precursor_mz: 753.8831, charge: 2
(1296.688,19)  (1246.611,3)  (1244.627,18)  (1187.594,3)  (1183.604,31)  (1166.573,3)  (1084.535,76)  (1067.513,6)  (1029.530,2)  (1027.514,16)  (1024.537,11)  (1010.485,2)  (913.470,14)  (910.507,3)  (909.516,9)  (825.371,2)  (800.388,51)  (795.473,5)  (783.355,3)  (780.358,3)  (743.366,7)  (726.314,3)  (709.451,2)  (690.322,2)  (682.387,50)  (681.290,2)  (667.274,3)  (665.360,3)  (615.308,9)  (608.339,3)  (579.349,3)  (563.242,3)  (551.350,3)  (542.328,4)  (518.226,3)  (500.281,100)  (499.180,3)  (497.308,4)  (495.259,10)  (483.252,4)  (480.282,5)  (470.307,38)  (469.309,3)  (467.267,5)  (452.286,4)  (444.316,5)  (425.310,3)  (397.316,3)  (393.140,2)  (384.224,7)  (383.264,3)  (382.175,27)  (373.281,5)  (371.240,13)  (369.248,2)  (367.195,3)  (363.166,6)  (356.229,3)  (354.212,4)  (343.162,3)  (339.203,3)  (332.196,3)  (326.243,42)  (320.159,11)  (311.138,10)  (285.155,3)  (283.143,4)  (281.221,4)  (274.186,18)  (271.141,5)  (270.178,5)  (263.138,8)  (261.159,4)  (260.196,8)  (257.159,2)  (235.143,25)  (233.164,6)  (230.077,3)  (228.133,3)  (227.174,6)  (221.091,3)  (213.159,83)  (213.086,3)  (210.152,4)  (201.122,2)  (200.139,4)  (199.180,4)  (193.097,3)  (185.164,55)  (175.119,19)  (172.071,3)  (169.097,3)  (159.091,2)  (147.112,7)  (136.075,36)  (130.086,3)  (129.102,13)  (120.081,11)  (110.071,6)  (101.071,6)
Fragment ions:
ion	m/z
y1 +R	175.119
y2 +V	274.186
y3 +P	371.240
y4 +V	470.307
y6 +PD	682.387
y7 +I	795.473
y8 +N	909.516
y9 +N(+0.98)	1024.537
y10 +Y	1187.594
y11 +G	1244.627
b2 +VY	263.138
b3 +G	320.159
b7	825.371
y2-NH3	257.159
y3-NH3	354.212
y6-NH3	665.360
a2	235.143
internal-N(+0.98)NI	343.162
internal-YN(+0.98)N	393.140
internal-YGYN(+0.98)	499.180
imm. Y	136.075
Candidate: VYGYN(+0.98)NIPDVPVR (prob. 0.90); or VYGYNN(+0.98)IPDVPVR (prob. 0.10)
The site of the modification is ambiguous.
Molecular formula: C69H103N17O21; Monoisotopic mass: 1505.7514 Da; Error: +0.1 ppm; Explained intensity: 26%; Bond coverage: 10 of 12; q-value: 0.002

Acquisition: The enzyme used for digestion was trypsin. Spectra from Q Exactive HF.